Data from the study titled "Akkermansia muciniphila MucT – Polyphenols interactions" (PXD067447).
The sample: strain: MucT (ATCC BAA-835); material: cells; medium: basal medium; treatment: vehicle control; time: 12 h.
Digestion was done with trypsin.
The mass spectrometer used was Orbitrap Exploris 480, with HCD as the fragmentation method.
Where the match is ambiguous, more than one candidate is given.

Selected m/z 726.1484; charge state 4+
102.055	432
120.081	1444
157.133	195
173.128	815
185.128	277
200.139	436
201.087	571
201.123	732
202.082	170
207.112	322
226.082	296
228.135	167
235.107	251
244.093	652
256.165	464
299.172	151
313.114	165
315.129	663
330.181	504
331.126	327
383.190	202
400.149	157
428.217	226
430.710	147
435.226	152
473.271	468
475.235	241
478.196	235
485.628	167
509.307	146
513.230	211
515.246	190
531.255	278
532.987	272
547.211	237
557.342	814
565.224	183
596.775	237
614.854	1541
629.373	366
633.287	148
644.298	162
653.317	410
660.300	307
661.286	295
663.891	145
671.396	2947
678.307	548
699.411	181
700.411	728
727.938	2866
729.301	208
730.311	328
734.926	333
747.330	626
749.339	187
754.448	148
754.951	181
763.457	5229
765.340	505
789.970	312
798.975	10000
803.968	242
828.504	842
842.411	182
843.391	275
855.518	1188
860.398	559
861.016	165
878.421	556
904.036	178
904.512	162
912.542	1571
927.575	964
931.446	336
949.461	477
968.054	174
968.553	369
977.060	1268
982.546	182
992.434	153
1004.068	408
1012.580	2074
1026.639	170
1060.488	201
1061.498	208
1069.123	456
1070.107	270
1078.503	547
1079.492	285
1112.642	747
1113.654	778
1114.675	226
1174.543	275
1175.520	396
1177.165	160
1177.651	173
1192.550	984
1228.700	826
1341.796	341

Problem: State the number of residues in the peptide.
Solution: 28 amino acid residues.

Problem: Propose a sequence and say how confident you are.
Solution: LSFSNESIAENIAALIDSVVKARPASAK [99%]

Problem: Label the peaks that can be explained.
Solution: 102.055 = imm E; 120.081 = imm F; 157.133 = internal IA-CO; 173.128 = a2; 185.128 = internal IA; 200.139 = y2-H2O; 201.087 = internal AE; 201.123 = b2; 202.082 = internal SN; 207.112 = internal SF-CO; 226.082 = internal NE-H2O; 228.135 = y5-H2O^2+; 235.107 = internal SF; 244.093 = internal NE; 256.165 = internal IAA; 299.172 = internal NIA; 313.114 = internal SNE-H2O; 315.129 = internal AEN; 330.181 = b3-H2O; 331.126 = internal SNE; 428.217 = internal IAEN; 435.226 = b4; 473.271 = y5; 478.196 = internal FSNE; 485.628 = y14^3+; 509.307 = y15^3+; 531.255 = b5-H2O; 532.987 = y16^3+; 557.342 = y11^2+; 614.854 = y12^2+; 629.373 = y6; 660.300 = b6-H2O; 661.286 = b6-NH3; 671.396 = y13^2+; 678.307 = b6; 700.411 = y7; 727.938 = y14^2+; 747.330 = b7-H2O; 754.448 = y15-H2O^2+; 754.951 = y15-NH3^2+; 763.457 = y15^2+; 765.340 = b7; 789.970 = y16-H2O^2+; 798.975 = y16^2+; 828.504 = y8; 855.518 = y17^2+; 878.421 = b8; 904.036 = y18-NH3^2+; 912.542 = y18^2+; 927.575 = y9; 931.446 = b9-H2O; 949.461 = b9; 968.054 = y19-H2O^2+; 968.553 = y19-NH3^2+; 977.060 = y19^2+; 1004.068 = y20-NH3^2+; 1012.580 = y20^2+; 1026.639 = y10; 1060.488 = b10-H2O; 1061.498 = b10-H2O isotope; 1069.123 = y21^2+; 1078.503 = b10; 1112.642 = y22^2+; 1174.543 = b11-H2O; 1175.520 = b11-NH3; 1177.165 = y23^2+; 1192.550 = b11; 1228.700 = y12; 1341.796 = y13

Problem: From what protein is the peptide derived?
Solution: Large ribosomal subunit protein uL1 (rplA, B2UQY5), residues 179 to 206.